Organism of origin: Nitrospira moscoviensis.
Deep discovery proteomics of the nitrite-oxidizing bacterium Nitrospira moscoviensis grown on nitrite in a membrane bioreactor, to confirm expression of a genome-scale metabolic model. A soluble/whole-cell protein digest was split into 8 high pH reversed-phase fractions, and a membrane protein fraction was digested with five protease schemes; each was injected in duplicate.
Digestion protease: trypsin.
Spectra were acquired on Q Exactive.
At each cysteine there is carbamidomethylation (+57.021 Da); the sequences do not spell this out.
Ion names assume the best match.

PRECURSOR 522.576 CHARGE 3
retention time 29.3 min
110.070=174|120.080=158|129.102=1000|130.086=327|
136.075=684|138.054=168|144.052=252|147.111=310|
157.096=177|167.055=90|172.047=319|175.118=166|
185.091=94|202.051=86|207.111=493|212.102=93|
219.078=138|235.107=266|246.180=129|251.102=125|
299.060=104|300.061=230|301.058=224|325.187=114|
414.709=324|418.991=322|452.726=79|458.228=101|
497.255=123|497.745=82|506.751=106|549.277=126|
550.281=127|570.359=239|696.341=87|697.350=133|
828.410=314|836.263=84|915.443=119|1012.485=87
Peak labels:
ion	m/z
y1	175.118
y4	497.255
y7	828.410
y7 2+	414.709
y8	915.443
y8 2+	458.228
y9	1012.485
y9 2+	506.751
b2	235.107
y9-H2O 2+	497.745
a2	207.111
Imm-H	110.070
Imm-F	120.080
Imm-Y	136.075
Proposed peptide: AYAM[Oxidation]TPSPSFGHQR, probability 0.90
PTMs: oxidation on M4; Formula: C68H100N20O21S; Monoisotopic mass: 1564.7093 Da; Intensity explained: 38%; Bond coverage: 6 of 13; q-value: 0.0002; Source protein: Putative restriction endonuclease domain-containing protein (NITMOv2_3523, A0A0K2GG39); Residues: 34-47; Taxon: Nitrospira moscoviensis; Measured neutral mass: 1564.706 Da